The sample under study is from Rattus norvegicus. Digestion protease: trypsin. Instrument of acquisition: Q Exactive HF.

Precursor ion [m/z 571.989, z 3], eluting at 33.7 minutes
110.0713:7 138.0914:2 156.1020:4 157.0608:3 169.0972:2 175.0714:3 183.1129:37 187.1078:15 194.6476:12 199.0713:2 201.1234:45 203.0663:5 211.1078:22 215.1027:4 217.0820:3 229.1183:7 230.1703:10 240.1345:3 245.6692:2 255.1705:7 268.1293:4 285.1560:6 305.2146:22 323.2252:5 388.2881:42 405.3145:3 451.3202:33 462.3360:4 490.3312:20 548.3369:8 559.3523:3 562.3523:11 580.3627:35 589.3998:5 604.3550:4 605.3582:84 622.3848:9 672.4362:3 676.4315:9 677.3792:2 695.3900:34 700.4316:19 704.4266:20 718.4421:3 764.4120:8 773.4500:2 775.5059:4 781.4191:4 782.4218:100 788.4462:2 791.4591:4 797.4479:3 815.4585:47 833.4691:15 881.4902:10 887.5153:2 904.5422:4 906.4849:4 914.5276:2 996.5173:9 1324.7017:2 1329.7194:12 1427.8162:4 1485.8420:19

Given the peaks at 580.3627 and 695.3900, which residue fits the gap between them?
It works out to 115.0273, which fits aspartate (D) (residue mass 115.0269).

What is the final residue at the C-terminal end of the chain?
K, that is, lysine.

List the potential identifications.
#1 EVGK[TMTpro]DVSDEK[TMTpro]	0.99

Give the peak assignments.
451.32 is y1 +K[TMTpro], 580.36 is y2 +E, 695.39 is y3 +D, 782.42 is y4 +S, 881.49 is y5 +V, 996.52 is y6 +D, 1485.84 is y8 +GK[TMTpro], 229.12 is b2 +EV, 718.44 is b4 +GK[TMTpro], 833.47 is b5 +D, 562.35 is y2-H2O, 677.38 is y3-H2O, 764.41 is y4-H2O, 211.11 is b2-H2O, 268.13 is b3-H2O, 700.43 is b4-H2O, 815.46 is b5-H2O, 914.53 is b6-H2O, 201.12 is a2, 169.10 is int. VS-H2O, 175.07 is int. SD-CO, 187.11 is int. VS, 203.07 is int. SD, 215.10 is int. DV, 462.34 is int. GK[TMTpro]-CO, 490.33 is int. GK[TMTpro], 548.34 is int. K[TMTpro]D, 589.40 is int. VGK[TMTpro], 605.36 is int. GK[TMTpro]D, 704.43 is int. VGK[TMTpro]D, 305.21 is cleaved tag

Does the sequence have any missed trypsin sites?
Missed cleavage count: 1; located after K4.